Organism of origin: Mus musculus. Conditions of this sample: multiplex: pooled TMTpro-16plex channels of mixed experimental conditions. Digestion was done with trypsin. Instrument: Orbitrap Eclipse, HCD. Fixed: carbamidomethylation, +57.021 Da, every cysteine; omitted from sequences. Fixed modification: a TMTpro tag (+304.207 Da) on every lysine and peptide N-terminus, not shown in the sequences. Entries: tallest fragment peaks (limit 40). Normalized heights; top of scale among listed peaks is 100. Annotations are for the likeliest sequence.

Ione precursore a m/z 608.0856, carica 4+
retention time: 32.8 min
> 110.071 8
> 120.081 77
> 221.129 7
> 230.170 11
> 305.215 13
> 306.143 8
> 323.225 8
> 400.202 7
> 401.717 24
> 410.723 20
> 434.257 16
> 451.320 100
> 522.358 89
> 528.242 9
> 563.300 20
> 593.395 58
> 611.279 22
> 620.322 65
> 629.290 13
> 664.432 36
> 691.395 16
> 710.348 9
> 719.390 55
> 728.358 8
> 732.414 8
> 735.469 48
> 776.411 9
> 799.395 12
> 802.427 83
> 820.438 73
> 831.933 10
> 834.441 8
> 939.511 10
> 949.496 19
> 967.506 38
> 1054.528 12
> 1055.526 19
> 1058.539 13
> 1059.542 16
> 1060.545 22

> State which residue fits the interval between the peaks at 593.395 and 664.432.
Delta = 71.037; match: alanine (A) (residue mass 71.037).

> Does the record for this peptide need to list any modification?
Nope.

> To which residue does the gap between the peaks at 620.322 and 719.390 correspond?
Difference 99.068, in line with valine (V) (residue mass 99.068).

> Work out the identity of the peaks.
451.32: y(1), 522.36: y(2), 802.43: b(5)-H2O, 120.08: F immonium, 820.44: b(5), 620.32: b(3), 593.40: y(3), 719.39: b(4), 735.47: y(5), 967.51: b(6), 664.43: y(4), 563.30: b(2), 949.50: b(6)-H2O, 691.40: a(4), 434.26: b(1), 305.22: tag ion, 939.51: a(6), 528.24: PSAGSQ internal

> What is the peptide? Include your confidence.
EEGVTFPSAGSQTVAAAAK [99%]

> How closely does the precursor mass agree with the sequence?
The calculated m/z equals 608.0847; accordingly, the error equals +1.6 ppm.